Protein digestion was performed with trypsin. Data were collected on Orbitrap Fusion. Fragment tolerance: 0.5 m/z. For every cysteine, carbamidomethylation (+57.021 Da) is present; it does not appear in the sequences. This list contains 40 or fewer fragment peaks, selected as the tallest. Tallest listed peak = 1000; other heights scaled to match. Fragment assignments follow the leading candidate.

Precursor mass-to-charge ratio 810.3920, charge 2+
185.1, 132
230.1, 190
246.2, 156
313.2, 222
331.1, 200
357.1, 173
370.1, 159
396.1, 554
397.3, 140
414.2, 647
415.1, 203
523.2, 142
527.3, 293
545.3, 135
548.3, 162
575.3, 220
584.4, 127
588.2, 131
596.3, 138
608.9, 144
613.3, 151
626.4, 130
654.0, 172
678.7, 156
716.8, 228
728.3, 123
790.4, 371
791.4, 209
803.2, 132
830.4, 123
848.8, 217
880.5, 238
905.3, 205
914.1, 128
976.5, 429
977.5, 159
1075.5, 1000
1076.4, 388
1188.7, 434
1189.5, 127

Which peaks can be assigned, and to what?
230.1 b2, 246.2 y2, 313.2 b3-H2O, 331.1 b3, 357.1 y3-H2O, 396.1 y8++, 414.2 b4-H2O, 527.3 b5-H2O, 545.3 b5, 575.3 y5, 626.4 b6-H2O, 790.4 y8, 791.4 y8 M+1, 830.4 b8, 905.3 y9, 976.5 y10, 977.5 y10 M+1, 1075.5 y11, 1076.4 y11 M+1, 1188.7 y12, 1189.5 y12 M+1

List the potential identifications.
* DNTTIVADGGTAEEVK 99%